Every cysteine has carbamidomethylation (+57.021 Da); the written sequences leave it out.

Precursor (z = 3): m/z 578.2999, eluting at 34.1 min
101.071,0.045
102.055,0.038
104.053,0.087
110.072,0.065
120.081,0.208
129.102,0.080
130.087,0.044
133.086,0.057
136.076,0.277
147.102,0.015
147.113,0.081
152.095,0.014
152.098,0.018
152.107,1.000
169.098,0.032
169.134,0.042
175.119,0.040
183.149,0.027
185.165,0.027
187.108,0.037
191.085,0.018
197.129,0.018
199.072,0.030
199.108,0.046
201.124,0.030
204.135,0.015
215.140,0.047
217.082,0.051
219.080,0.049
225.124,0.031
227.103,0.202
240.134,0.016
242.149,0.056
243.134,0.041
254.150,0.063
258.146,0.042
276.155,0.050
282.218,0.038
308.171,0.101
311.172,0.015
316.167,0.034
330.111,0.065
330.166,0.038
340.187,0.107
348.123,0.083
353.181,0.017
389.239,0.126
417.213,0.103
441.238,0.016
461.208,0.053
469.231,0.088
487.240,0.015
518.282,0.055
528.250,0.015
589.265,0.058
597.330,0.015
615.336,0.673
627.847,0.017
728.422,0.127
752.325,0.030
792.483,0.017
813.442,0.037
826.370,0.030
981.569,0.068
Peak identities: y1+ at 147.113, y2+ at 276.155, y3+ at 389.239, y4+ at 518.282, y5+ at 615.336, y5++ at 308.171, y6+ at 728.422, y8+ at 981.569, b2+ at 219.080, b3+ at 348.123, b4+ at 461.208, b5+ at 589.265, b6+ at 752.325, y1-H2O+ at 129.102, y1-NH3+ at 130.087, y2-H2O+ at 258.146, y5-H2O+ at 597.330, y10-H2O++ at 627.847, b3-H2O+ at 330.111, a2+ at 191.085, int(SE-H2O) at 199.072, int(PE-CO) at 199.108, int(EL-CO) at 215.140, int(SE) at 217.082, int(EL-H2O) at 225.124, int(PE) at 227.103, int(LQ) at 242.149, int(EL) at 243.134, int(GK[Crotonyl]) at 254.150, int(SEL) at 330.166, int(IPE) at 340.187, int(YGK[Crotonyl]) at 417.213, int(PELE) at 469.231, Q immonium at 101.071, E immonium at 102.055, M immonium at 104.053, Y immonium at 136.076
Match: MSELQYGK[Crotonyl]IPELEK
Probability: 99%
Mods: crotonylation on K8 | Chemical formula: C78H125N17O25S | Monoisotopic mass: 1731.8753 Da | Mass error: +1.5 ppm | Bonds covered: 11 of 13 | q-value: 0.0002 | Protein's organism: Escherichia coli | Precursor neutral mass: 1731.878 Da

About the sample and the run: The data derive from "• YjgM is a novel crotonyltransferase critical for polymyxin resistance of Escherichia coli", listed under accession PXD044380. Species of origin: Escherichia coli. Sample details: material: whole-cell protein; genotype: wild type; extract: crotonyl-lysine peptide enrichment. Peptides were produced with trypsin as the protease. Mass spectrometer: Q Exactive. Fragmentation method: HCD.